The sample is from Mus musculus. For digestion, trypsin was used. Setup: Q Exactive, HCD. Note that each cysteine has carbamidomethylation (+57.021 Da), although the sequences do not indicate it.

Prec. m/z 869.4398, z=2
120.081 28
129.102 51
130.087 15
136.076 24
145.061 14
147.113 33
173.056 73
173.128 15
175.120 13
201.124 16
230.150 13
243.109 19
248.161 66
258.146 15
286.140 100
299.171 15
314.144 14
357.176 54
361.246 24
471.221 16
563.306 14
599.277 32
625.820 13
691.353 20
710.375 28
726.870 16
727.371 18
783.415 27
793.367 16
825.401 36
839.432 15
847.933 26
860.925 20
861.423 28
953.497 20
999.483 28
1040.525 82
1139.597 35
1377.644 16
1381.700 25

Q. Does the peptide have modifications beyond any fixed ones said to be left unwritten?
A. Affirmative: carbamylation on the N-terminus.

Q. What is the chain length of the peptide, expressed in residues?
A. 15 residues in total.

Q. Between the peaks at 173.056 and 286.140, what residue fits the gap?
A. Observed difference: 113.084. Matching residue: leucine or isoleucine (L/I). Residue mass: 113.084.

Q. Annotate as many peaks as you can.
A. {"286.140": "b2", "1040.525": "y9", "173.056": "b1", "248.161": "y2", "357.176": "b3", "129.102": "y1-H2O", "825.401": "y7", "1139.597": "y10", "147.113": "y1", "599.277": "b5", "120.081": "Imm-F", "710.375": "y6", "861.423": "prec-NH3++ 13C", "783.415": "y14++", "1381.700": "y12", "361.246": "y3", "953.497": "y8", "691.353": "y12++", "860.925": "prec-NH3++", "243.109": "int(NQ)", "727.371": "y13++ 13C", "726.870": "y13++", "1377.644": "b12", "471.221": "b4", "299.171": "int(LAN)", "258.146": "a2", "130.087": "y1-NH3", "145.061": "a1", "314.144": "int(ANQ)", "563.306": "y5", "625.820": "y11-NH3++", "230.150": "y2-H2O"}

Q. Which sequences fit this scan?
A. [+43.0058]-ELANQVSKDFSDITK
Chance of being right: 90%

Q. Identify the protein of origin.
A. Nucleolar RNA helicase 2 (Ddx21, Q9JIK5), residues 343 to 357.

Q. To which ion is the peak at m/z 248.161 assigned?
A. Peak at m/z 248.161, assigned y2: the last 2 residues (TK), charge 1+.

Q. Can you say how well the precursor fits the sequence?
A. The mass error is +4.0 ppm, as the calculated m/z is 869.4363.